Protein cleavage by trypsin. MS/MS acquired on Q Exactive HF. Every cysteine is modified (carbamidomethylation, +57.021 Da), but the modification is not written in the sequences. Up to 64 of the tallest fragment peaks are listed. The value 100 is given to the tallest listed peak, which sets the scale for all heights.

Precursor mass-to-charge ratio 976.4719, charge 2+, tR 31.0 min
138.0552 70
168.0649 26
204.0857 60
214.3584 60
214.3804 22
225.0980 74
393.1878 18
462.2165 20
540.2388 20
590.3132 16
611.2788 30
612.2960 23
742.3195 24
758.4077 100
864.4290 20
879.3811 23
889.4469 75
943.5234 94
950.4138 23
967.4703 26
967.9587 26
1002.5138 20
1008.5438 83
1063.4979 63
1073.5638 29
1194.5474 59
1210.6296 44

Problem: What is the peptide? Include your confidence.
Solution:
* HSSVEAMHAIMPAKDAEK | 0.99

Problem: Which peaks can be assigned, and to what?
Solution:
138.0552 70 ?
168.0649 26 ?
204.0857 60 ?
214.3584 60 ?
214.3804 22 ?
225.0980 74 b2
393.1878 18 b4-H2O
462.2165 20 y4
540.2388 20 b5
590.3132 16 y5
611.2788 30 b6
612.2960 23 int(PAKDAE)
742.3195 24 b7
758.4077 100 y7
864.4290 20 y16^2+
879.3811 23 b8
889.4469 75 y8
943.5234 94 ?
950.4138 23 b9
967.4703 26 prec-H2O^2+
967.9587 26 prec-NH3^2+
1002.5138 20 y9
1008.5438 83 ?
1063.4979 63 b10
1073.5638 29 y10
1194.5474 59 b11
1210.6296 44 y11

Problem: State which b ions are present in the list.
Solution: b2, b5, b6, b7, b8, b9, b10 and b11.